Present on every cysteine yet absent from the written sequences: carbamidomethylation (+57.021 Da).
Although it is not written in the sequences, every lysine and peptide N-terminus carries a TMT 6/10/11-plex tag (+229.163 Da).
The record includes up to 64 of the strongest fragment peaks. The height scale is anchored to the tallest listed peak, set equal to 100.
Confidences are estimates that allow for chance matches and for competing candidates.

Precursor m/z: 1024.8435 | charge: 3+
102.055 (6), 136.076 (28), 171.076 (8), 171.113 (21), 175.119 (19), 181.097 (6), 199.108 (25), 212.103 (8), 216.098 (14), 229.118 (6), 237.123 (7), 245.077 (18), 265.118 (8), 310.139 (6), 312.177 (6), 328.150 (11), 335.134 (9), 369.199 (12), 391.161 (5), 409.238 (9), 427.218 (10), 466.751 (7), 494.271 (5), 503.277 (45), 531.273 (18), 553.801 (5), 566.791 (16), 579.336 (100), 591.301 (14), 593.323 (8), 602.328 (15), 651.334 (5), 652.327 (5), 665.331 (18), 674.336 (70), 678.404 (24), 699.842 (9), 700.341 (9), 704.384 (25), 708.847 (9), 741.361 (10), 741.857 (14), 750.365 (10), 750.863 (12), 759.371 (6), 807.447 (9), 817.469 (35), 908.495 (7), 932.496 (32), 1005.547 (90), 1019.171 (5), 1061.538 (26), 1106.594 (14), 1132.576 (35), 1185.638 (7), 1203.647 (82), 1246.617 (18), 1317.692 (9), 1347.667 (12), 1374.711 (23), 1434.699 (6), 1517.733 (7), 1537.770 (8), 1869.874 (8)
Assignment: TMELLDEANTSTYGNPTPTEVPLGHR
Est. probability: 99%
Other contenders: none found
Theoretical neutral mass: 3071.5073 Da; Precursor mass error: +0.5 ppm; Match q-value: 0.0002; Residues the ladder does not order: T1-E3, P22-L23
Labelled peaks:
175.119 y1
312.177 y2
369.199 y3
579.336 y5
678.404 y6
807.447 y7
908.495 y8
1005.547 y9
503.277 y9++
1106.594 y10
553.801 y10++
1203.647 y11
602.328 y11++
1317.692 y12
1374.711 y13
1537.770 y14
591.301 b3
704.384 b4
817.469 b5
932.496 b6
1061.538 b7
1132.576 b8
1246.617 b9
1347.667 b10
1434.699 b11
1869.874 b15
494.271 y9-H2O++
1185.638 y11-H2O
593.323 y11-H2O++
1517.733 b12-H2O
1019.171 p-NH3+++
171.113 int(LG)
181.097 int(PT-H2O)
199.108 int(PT)
212.103 int(NP)
216.098 int(NT)
229.118 int(LD)
237.123 int(TY-CO)
245.077 int(DE)
265.118 int(TY)
310.139 int(PTE-H2O)
328.150 int(PTE)
335.134 int(YGN)
427.218 int(PTEV)
102.055 immonium E
136.076 immonium Y

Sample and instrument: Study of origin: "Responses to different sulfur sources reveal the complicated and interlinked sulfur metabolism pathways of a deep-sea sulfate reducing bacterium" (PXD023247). Organism(s): Oceanidesulfovibrio marinus. Experimental condition: run type: fraction series; strain: CS1; material: cells. Digested with trypsin. How were the spectra acquired? On Q Exactive Plus, using HCD.